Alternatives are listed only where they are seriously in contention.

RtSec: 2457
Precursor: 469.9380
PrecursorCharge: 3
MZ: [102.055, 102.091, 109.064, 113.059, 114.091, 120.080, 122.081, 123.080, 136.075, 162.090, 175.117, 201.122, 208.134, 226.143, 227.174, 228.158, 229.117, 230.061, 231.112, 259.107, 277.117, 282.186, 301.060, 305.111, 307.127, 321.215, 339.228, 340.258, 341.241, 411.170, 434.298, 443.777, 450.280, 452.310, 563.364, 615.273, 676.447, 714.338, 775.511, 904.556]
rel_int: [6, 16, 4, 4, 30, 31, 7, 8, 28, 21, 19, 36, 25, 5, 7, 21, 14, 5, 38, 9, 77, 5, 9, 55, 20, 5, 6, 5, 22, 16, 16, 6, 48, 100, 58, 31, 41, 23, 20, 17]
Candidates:
1) QFDIEVIIFKR, probability 0.99
PTMs: none
Chemical formula: C67H106N16O17
Calculated monoisotopic mass: 1406.7922 Da
Matched intensity: 34%
Protein's organism: Vibrio cholerae
Fragment assignments:
- 102.055: E immonium
- 120.080: F immonium
- 175.117: y_1
- 259.107: b_2-NH3
- 282.186: y_4++
- 443.777: y_7-H2O++
- 450.280: y_3
- 563.364: y_4
- 615.273: b_5-H2O
- 676.447: y_5
- 714.338: b_6-H2O
- 775.511: y_6
- 904.556: y_7

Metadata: The sample analysed here came from Vibrio cholerae O1 biovar El Tor str. N16961. Recorded for this sample: material: cell lysate immunoprecipitate; genotype: wild type with empty vector control; treatment: anti-FLAG pull-down; medium: LB; time: mid-log phase. Digestion protease: trypsin. Spectra from Q Exactive Plus, fragmentation method HCD.